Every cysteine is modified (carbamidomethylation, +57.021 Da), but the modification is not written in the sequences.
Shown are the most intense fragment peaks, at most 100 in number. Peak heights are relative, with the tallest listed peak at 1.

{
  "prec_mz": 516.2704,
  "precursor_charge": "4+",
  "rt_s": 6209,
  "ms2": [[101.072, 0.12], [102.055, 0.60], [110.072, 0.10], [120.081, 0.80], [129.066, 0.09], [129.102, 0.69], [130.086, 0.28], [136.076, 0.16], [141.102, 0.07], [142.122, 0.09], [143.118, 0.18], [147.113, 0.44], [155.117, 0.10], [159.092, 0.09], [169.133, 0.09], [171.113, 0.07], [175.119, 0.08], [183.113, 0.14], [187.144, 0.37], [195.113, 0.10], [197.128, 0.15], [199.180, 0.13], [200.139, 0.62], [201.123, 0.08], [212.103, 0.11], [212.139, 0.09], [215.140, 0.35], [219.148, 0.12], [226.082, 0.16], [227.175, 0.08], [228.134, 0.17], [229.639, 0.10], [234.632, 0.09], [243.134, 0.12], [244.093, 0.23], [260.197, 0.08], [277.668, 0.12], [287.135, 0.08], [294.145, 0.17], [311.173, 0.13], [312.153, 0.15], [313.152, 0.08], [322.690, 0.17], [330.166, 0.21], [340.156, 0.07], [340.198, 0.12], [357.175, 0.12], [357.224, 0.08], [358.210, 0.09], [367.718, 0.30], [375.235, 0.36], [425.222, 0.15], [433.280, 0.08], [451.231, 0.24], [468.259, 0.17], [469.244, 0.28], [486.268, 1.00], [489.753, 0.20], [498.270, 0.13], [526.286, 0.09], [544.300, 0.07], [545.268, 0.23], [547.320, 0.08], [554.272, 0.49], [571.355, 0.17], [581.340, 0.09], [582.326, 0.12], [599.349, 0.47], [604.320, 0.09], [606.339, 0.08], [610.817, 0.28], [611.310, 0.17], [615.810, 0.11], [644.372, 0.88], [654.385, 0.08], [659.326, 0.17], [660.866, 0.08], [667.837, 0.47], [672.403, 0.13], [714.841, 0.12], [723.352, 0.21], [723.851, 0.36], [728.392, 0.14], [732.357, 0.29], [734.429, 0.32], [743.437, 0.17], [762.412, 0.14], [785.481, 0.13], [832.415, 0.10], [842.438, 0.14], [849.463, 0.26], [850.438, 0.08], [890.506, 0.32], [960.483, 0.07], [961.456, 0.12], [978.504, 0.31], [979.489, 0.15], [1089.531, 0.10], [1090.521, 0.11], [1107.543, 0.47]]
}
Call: KAGTQIENIEEDFRNGLK
Match probability: 0.99
PTMs: none | Chemical formula: C88H144N26O31 | Theoretical neutral mass: 2061.0491 Da | Mass error: +1.7 ppm | Backbone bonds with an ion: 12 of 17 | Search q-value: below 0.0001 | Precursor neutral mass: 2061.052 Da | Order taken from the database: K1-A2, G3-T4, F13-G16
Peak annotations: immonium Q at 101.07 | immonium E at 102.06 | b3-H2O++ at 120.08 | internal-AG at 129.07 | y1-H2O at 129.10 | y1-NH3 at 130.09 | internal-GL-CO at 143.12 | y1 at 147.11 | internal-GL at 171.11 | b2-NH3 at 183.11 | b2 at 200.14 | internal-IE-CO at 215.14 | internal-EN-H2O at 226.08 | internal-NI at 228.13 | b5-H2O++ at 234.63 | internal-IE at 243.13 | internal-EN at 244.09 | y2 at 260.20 | internal-GTQ at 287.14 | b4-H2O at 340.20 | internal-IEN at 357.18 | b4 at 358.21 | y6++ at 367.72 | b5-H2O at 468.26 | b5-NH3 at 469.24 | b5 at 486.27 | y8++ at 489.75 | y9-H2O++ at 545.27 | y9++ at 554.27 | a6 at 571.36 | b6-H2O at 581.34 | b6-NH3 at 582.33 | b6 at 599.35 | y10++ at 610.82 | y11-NH3++ at 659.33 | y11++ at 667.84 | y12-H2O++ at 723.35 | y12-NH3++ at 723.85 | b7 at 728.39 | y12++ at 732.36 | y6 at 734.43 | b8 at 842.44 | y7 at 849.46 | y8-H2O at 960.48 | y8 at 978.50 | y9-H2O at 1089.53 | y9-NH3 at 1090.52 | y9 at 1107.54

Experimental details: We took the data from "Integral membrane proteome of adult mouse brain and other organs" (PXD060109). Species sampled: Mus musculus. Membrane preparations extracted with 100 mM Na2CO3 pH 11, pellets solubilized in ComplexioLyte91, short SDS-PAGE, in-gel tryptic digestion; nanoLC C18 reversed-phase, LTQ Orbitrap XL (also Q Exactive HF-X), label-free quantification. Digestion was done with trypsin.